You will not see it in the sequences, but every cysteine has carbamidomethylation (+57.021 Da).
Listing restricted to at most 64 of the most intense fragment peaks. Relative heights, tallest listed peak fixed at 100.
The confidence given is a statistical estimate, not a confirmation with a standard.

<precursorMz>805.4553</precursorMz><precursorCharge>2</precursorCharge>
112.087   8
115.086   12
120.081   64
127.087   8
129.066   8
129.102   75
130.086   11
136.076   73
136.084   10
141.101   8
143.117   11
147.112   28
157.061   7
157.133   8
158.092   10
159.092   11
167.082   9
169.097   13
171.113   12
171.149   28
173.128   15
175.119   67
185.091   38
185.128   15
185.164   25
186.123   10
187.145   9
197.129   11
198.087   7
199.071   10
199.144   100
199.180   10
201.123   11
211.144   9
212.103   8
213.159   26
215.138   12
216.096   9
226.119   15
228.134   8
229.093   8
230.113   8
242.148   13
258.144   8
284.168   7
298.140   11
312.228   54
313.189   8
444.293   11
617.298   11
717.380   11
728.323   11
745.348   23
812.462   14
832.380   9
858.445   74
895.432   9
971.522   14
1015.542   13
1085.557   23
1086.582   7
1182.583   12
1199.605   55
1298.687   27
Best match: VVLVNNILQNAQER, 99%
Chemical formula: C69H120N22O22
Calculated monoisotopic mass: 1608.8948 Da
Explained intensity: 41%
Backbone bonds with an ion: 9 of 13
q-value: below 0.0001
Protein: SNARE-associated protein Snapin (SNAPIN, O95295)
Observed mass: 1608.896 Da
Stretches of unproven order: N10-E13
Labelled peaks: b2 (199.144), y7 (858.445), y1 (175.119), y10 (1199.605), b3 (312.228), a2 (171.149), y11 (1298.687), y9 (1085.557), y6 (745.348), y8 (971.522), y10-17 (1182.583), y5 (617.298), y6-17 (728.323), y1-17 (158.092), immonium R-17 (112.087)

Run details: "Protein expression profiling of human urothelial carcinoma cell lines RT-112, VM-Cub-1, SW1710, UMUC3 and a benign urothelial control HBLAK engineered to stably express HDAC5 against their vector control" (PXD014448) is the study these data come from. Sample organism: Homo sapiens. Recorded for this sample: strain: RT-112; material: cultured cells; genotype: HDAC5 overexpression (lentiviral); health: urothelial carcinoma; medium: DMEM GlutaMAX with 10% fetal calf serum. Enzyme: trypsin. Mass spectrometer Q Exactive, fragmentation HCD.